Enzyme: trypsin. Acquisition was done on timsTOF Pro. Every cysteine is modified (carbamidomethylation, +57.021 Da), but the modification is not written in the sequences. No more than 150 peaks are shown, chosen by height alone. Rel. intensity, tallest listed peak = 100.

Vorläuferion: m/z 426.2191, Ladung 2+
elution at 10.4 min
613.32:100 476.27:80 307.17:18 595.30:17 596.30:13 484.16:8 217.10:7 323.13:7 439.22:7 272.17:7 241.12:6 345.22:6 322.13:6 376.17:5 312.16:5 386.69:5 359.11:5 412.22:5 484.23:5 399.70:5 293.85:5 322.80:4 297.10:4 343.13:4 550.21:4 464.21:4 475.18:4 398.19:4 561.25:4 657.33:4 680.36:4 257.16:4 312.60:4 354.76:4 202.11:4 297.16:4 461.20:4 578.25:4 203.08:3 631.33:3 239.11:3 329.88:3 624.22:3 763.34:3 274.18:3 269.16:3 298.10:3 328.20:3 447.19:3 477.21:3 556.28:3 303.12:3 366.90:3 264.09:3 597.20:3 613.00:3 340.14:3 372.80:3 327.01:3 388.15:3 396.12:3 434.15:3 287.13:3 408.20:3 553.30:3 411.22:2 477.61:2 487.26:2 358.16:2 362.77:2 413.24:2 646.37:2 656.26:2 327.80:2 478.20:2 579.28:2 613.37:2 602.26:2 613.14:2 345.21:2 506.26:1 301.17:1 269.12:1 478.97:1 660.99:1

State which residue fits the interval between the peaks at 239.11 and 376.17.
The spacing comes out at 137.06. That corresponds to histidine (H), residue mass 137.06.

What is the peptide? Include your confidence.
THHMAVR (prob. 95%)

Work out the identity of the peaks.
- y5, 613.32
- y4, 476.27
- y5^2, 307.17
- HMAV internal, 439.22
- y3, 345.22
- b3, 376.17
- y2-NH3, 257.16
- b5, 578.25
- b2, 239.11
- y2, 274.18
- y3-NH3, 328.20
- HHMA internal, 477.21
- HMA internal, 340.14
- b3-H2O, 358.16

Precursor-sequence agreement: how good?
Using the theoretical m/z of 426.2189, one obtains an error of +0.5 ppm.